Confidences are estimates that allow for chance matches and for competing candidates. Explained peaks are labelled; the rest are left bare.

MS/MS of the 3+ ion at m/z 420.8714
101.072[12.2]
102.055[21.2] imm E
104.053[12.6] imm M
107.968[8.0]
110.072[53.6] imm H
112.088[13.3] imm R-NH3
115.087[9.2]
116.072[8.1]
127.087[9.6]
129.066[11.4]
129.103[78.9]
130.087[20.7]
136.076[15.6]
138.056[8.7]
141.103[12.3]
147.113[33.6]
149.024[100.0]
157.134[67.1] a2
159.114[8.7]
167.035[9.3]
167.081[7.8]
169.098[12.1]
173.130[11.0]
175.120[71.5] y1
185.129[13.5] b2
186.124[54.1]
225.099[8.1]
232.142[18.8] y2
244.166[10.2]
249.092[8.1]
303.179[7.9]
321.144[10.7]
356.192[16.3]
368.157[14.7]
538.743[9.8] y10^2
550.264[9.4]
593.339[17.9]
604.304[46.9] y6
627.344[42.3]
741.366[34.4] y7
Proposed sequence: ALM(ox)TSHGSVEGR
Confidence: 0.90
Mods: oxidation on M3; Theoretical neutral mass: 1259.5928 Da; Mass error: -0.4 ppm; Backbone bonds with an ion: 5 of 11; Species: Homo sapiens; Precursor neutral mass: 1259.592 Da

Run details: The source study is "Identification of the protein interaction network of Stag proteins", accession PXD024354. Sample species: Homo sapiens. Experimental condition: strain: HCT116 RAD21-mAID-mClover OsTIR1; material: chromatin-bound protein immunoprecipitate. Peptides were generated by digestion with trypsin. Source instrument: Q Exactive. Fragments with a clear isotope pattern were recalculated as singly charged ions.